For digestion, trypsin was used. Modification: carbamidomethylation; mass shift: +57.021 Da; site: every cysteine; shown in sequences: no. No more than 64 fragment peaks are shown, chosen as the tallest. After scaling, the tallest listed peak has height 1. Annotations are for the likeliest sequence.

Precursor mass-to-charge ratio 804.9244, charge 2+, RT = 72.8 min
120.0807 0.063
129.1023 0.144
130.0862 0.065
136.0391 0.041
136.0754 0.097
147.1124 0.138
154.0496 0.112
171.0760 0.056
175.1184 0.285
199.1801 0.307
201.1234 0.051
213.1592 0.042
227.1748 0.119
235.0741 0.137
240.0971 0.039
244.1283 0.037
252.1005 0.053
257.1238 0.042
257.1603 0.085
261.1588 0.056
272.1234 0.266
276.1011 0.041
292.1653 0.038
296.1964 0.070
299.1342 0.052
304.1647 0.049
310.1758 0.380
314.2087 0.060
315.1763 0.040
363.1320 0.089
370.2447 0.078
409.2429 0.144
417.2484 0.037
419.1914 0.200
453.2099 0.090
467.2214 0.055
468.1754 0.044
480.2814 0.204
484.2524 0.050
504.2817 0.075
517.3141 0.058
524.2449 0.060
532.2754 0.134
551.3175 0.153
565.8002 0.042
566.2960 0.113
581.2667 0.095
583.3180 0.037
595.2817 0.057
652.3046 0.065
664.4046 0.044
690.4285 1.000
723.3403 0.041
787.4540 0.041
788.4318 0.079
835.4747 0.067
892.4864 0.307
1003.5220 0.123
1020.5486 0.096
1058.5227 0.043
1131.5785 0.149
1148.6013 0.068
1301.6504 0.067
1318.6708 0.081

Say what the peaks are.
147.1124 = y1, 310.1758 = y2, 409.2429 = y3, 480.2814 = y4, 551.3175 = y5, 664.4046 = y6, 835.4747 = y8, 892.4864 = y9, 1020.5486 = y10, 1148.6013 = y11, 227.1748 = b2, 314.2087 = b3, 1058.5227 = b10, 129.1023 = y1-H2O, 130.0862 = y1-NH3, 292.1653 = y2-H2O, 1003.5220 = y10-NH3, 1131.5785 = y11-NH3, 566.2960 = y11-NH3++, 1318.6708 = y13-CH4SO, 296.1964 = b3-H2O, 199.1801 = a2, 363.1320 = int SM(ox)Q, 136.0754 = immonium Y

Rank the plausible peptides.
IISM(ox)QQGGNLAAVYK
Estimated confidence: 99%